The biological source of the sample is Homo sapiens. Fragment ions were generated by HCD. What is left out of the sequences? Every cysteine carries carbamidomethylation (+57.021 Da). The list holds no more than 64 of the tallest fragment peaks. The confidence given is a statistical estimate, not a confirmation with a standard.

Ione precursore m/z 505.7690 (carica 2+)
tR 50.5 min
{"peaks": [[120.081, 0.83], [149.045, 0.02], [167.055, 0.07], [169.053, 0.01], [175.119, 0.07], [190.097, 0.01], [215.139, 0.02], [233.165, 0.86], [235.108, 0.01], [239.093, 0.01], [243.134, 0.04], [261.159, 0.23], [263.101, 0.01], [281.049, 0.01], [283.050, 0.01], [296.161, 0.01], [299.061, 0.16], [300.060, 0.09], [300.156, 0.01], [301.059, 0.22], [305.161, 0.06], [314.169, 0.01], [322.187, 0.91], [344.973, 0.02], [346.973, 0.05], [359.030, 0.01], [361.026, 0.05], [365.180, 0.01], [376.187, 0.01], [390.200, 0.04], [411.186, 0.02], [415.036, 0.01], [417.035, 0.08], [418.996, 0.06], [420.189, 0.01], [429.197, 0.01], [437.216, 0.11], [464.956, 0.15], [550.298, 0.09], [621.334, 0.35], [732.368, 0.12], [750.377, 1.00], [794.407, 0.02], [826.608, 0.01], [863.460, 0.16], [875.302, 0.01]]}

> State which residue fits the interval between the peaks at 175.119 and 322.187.
The difference is 147.068, which corresponds to phenylalanine (F), residue mass 147.068.

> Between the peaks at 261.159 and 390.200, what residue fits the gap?
The residue mass of glutamate (E) is 129.043, which matches the gap of 129.041.

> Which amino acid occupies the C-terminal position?
The residue is arginine (R).

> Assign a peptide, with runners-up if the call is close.
FLEALDFR - 99%

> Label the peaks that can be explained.
120.081  Imm-F
175.119  y1
215.139  LE-CO internal
233.165  a2
235.108  DF-CO internal
243.134  LE internal
261.159  b2
263.101  DF internal
296.161  LEA-H2O internal
300.156  ALD internal
305.161  y2-NH3
314.169  LEA internal
322.187  y2
376.187  LDF internal
390.200  b3
420.189  y3-NH3
429.197  EALD internal
437.216  y3
550.298  y4
621.334  y5
732.368  y6-H2O
750.377  y6
863.460  y7

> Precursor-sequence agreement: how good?
The calculated m/z comes out at 505.7689, for an error of +0.2 ppm.